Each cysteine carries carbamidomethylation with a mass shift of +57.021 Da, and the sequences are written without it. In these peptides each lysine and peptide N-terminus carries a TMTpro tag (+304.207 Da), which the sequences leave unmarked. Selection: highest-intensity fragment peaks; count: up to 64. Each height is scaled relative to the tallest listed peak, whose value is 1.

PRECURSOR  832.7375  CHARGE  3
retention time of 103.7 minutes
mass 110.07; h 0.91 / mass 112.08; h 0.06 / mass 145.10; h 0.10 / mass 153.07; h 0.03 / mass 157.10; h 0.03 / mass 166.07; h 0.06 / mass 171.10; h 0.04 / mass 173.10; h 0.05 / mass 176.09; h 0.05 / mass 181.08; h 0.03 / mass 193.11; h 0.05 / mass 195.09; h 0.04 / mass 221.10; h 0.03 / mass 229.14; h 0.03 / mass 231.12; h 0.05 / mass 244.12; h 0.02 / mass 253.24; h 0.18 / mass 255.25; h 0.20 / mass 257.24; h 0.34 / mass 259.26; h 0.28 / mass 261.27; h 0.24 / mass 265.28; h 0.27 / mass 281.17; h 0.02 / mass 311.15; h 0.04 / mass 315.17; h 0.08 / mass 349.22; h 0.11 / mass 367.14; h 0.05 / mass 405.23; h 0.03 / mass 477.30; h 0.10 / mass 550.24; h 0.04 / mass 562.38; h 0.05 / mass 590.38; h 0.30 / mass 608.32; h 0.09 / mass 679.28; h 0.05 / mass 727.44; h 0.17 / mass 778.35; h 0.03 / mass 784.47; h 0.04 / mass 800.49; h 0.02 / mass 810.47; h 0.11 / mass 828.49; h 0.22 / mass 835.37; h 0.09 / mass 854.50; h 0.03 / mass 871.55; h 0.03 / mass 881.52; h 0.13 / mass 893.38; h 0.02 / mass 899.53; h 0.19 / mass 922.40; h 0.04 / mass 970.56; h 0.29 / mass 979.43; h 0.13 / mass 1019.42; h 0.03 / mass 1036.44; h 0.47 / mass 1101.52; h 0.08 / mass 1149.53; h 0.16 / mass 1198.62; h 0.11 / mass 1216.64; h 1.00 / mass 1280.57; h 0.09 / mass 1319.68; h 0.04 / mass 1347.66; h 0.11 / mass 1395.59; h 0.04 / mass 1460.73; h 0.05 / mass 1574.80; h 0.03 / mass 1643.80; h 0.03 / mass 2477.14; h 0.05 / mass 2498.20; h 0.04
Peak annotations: 550.24 y4; 679.28 y5; 778.35 y6; 835.37 y7; 922.40 y8; 979.43 y9; 1036.44 y10; 1149.53 y11; 1280.57 y12; 1395.59 y13; 477.30 b2; 590.38 b3; 727.44 b4; 828.49 b5; 899.53 b6; 970.56 b7; 1216.64 b9; 1347.66 b10; 1460.73 b11; 1574.80 b13; 1019.42 y10-NH3; 810.47 b5-H2O; 881.52 b6-H2O; 1198.62 b9-H2O; 1643.80 b14-H2O; 562.38 a3; 800.49 a5; 315.17 internal LGGS; 110.07 immonium H
Ranked matches:
1. TAIHTAAMDMLGGSGVESQCR | 99%
Modified residues: only the fixed ones
Calculated mass: 2495.1892 Da
Bond coverage: 16 of 20
Residues the ladder does not order: T1-A2, S18-R21

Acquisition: In terms of species, the sample is from Cricetulus griseus. Recorded for this sample: run type: fraction series; strain: CHO-K1 GS; material: cells; extract: tryptic peptides, high pH reversed-phase fraction; fraction: fraction 3. Peptides were produced with trypsin as the protease. Spectra were acquired on timsTOF Pro.